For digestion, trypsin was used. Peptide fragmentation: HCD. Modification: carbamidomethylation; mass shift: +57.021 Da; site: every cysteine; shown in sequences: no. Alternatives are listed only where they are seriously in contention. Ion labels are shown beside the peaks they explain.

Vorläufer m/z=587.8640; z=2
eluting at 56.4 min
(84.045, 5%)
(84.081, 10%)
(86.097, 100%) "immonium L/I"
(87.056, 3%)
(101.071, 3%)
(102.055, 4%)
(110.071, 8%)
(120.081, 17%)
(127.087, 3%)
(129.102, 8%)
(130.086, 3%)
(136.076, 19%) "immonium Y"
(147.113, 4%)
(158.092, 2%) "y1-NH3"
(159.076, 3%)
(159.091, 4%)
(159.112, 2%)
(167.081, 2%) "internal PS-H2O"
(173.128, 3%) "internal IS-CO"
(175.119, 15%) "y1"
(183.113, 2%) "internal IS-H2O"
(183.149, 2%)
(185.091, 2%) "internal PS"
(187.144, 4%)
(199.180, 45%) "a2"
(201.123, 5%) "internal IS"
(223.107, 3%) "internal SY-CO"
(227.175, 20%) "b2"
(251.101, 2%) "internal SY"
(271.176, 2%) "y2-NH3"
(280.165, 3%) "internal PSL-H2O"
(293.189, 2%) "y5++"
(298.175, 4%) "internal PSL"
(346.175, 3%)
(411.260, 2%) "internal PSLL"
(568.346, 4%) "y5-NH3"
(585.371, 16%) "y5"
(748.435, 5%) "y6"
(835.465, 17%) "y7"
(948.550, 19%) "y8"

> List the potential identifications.
LIISYPSLLR (very strong)

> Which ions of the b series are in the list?
b2.

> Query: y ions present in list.
y1, y5, y6, y7 and y8.